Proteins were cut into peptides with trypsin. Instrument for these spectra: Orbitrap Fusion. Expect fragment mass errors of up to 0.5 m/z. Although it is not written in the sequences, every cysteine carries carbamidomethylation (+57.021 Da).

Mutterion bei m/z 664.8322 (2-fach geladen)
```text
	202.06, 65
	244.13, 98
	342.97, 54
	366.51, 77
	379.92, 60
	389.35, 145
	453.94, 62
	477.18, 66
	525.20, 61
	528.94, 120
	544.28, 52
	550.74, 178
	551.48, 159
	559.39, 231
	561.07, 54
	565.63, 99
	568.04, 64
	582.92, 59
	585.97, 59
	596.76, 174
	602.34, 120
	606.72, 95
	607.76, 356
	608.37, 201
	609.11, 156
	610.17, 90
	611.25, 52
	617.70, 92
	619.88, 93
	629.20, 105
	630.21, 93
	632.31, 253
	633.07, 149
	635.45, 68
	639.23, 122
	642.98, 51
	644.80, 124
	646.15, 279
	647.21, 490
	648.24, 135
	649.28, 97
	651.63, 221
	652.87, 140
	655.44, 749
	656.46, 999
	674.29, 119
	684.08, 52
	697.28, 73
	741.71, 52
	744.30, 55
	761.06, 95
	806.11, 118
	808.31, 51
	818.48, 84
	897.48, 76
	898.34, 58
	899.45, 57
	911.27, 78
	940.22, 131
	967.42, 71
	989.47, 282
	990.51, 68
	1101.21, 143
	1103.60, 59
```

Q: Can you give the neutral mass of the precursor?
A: In daltons, 1327.650, from (m/z − 1.00728) × 2.

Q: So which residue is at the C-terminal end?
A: Residue: arginine (R).

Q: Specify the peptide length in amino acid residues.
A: The peptide is 13 residues long.

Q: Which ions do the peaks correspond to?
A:
| m/z | ion |
|---|---|
| 389.35 | y3 +TLR |
| 632.31 | y6 +GSV |
| 818.48 | y8 +GE |
| 989.47 | y10 +GN |
| 559.39 | y11++ +Q |
| 607.76 | y12++ +P |
| 568.04 | b6 |
| 697.28 | b7 +E |
| 940.22 | b10 +GSV |
| 744.30 | y7-NH3 |
| 379.92 | b4-NH3 |
| 655.44 | p-H2O++ |
| 990.51 | y10 isotope |

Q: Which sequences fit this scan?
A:
1) NPQGNGEGSVTLR 99%

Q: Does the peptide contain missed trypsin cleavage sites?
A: The peptide contains none.

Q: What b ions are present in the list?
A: b6, b7 and b10.

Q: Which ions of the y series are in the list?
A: y3, y6, y8, y10, y11 and y12.